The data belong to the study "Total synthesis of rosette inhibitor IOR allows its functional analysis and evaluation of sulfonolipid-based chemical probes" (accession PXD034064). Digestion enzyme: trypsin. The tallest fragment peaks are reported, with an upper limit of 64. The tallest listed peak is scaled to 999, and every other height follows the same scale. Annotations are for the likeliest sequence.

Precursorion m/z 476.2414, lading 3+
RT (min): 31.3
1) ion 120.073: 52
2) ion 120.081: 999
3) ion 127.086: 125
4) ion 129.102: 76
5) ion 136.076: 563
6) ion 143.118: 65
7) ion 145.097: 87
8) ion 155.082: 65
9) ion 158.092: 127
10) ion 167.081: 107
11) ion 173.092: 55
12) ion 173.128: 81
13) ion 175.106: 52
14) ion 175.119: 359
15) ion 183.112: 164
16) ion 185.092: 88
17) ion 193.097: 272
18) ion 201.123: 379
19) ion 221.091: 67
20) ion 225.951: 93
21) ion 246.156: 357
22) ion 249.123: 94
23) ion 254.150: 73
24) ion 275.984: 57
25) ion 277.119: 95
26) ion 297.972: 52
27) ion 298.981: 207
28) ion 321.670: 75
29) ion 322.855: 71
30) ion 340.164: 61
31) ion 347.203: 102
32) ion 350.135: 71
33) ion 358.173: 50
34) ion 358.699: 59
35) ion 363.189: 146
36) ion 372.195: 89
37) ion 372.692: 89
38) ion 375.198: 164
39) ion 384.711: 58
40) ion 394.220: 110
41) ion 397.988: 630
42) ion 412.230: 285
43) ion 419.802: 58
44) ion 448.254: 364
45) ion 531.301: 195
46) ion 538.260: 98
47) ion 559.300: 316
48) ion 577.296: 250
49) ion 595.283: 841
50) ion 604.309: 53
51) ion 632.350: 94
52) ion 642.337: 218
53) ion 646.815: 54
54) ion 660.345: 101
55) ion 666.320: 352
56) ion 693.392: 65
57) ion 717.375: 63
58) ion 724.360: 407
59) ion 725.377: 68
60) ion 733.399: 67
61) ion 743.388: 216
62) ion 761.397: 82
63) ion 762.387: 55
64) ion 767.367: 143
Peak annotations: {"120.081": "Imm-F", "136.076": "Imm-Y", "145.097": "int TA-CO", "155.082": "int TA-H2O", "158.092": "y1-NH3", "173.092": "int TA", "175.119": "y1", "193.097": "int GY-CO", "221.091": "int GY", "246.156": "y2", "249.123": "int FT", "321.670": "b6-H2O++", "350.135": "int GYE", "358.173": "y3-NH3", "372.195": "b7-H2O++", "372.692": "b7-NH3++", "375.198": "y3", "394.220": "b4-H2O", "412.230": "b4", "531.301": "a5", "538.260": "y4", "559.300": "b5", "595.283": "y5", "632.350": "a6", "642.337": "b6-H2O", "660.345": "b6", "666.320": "y6", "733.399": "a7", "743.388": "b7-H2O", "761.397": "b7", "767.367": "y7"}
Top candidate: RPASFTTAGYEAR, probability 99%
PTMs: none; Formula: C62H95N19O20; Matched intensity: 61%; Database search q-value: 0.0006; Protein's organism: Salpingoeca rosetta; Precursor neutral mass: 1425.702 Da; Order not shown by the fragments: R1-S4